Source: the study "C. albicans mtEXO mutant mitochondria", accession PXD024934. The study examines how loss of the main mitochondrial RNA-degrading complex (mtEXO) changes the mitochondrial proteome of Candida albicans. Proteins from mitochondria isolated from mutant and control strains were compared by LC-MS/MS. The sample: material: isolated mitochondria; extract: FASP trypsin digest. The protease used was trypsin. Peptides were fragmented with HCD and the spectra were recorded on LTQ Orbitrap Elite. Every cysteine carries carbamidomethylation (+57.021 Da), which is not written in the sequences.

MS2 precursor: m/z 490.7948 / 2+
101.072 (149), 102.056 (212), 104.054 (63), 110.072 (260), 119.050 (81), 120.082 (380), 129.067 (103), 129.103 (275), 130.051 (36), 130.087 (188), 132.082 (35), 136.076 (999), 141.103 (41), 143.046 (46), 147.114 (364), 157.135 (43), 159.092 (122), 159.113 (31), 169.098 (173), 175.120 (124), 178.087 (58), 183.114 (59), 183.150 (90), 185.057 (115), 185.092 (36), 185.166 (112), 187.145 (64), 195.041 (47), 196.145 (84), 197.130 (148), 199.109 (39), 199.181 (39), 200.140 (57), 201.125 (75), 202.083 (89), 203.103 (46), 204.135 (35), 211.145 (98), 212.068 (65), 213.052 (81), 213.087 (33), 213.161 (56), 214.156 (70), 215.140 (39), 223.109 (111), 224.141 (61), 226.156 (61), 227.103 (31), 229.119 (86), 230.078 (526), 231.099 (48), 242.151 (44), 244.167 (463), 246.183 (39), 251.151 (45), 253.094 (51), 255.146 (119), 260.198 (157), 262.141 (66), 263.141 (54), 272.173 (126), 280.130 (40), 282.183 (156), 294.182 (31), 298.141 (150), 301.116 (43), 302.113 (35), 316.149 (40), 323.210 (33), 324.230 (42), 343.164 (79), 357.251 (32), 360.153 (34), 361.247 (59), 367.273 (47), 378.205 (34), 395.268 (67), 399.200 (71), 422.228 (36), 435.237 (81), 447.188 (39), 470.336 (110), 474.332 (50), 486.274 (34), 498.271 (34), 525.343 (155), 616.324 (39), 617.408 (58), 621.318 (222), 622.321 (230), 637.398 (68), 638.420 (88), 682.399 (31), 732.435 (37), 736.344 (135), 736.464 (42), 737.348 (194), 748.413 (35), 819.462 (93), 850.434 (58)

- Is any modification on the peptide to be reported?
  Negative.

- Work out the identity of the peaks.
  147.114 = y1 +K, 244.167 = y2 +P, 357.251 = y3 +I, 525.343 = y5 +PA, 230.078 = b2 +DN, 343.164 = b3 +I, 129.103 = y1-18, 130.087 = y1-17, 226.156 = y2-18, 212.068 = b2-18, 213.052 = b2-17, 202.083 = a2, 282.183 = int. LPA, 324.230 = int. ILP, 395.268 = int. ILPA

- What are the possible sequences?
  DNILPAIPK [almost certain]
Probable co-eluting peptide: GALDWYPR (2+, m/z 489.25): 129.067 = b2, 175.120 = y1, 242.151 = b3, 272.173 = y2, 435.237 = y3, 621.318 = y4, 736.344 = y5